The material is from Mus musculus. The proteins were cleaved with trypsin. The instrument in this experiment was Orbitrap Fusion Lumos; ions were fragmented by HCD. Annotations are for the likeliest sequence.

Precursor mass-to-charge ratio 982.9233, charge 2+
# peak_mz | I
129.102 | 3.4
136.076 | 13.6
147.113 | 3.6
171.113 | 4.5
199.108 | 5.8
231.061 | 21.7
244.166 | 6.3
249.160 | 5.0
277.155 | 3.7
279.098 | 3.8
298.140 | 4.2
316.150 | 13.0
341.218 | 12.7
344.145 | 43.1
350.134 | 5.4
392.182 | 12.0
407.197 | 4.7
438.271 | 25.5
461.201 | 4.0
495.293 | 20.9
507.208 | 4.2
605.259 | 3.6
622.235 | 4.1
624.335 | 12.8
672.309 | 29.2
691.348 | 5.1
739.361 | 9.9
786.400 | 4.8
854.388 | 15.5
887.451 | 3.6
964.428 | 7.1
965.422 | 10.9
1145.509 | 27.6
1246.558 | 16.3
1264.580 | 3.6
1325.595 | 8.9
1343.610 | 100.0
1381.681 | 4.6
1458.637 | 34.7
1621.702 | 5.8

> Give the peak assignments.
129.102 → y1-H2O
136.076 → imm(Y)
147.113 → y1
171.113 → internal-PT-CO
199.108 → internal-PT
231.061 → b2
244.166 → y2
249.160 → internal-LY-CO
277.155 → internal-LY
279.098 → internal-YD
316.150 → a3
341.218 → y3
344.145 → b3
392.182 → internal-DLY
438.271 → y4
495.293 → y5
507.208 → b4
605.259 → internal-PTYQD
622.235 → b5
624.335 → y6
672.309 → y12(2+)
739.361 → y7
854.388 → y8
964.428 → y9-H2O
965.422 → y9-NH3
1145.509 → y10
1246.558 → y11
1325.595 → y12-H2O
1343.610 → y12
1458.637 → y13
1621.702 → y14

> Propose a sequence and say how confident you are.
DDLYDPTYQDDEGPPPK [almost certain]

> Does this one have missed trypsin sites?
Count: 0.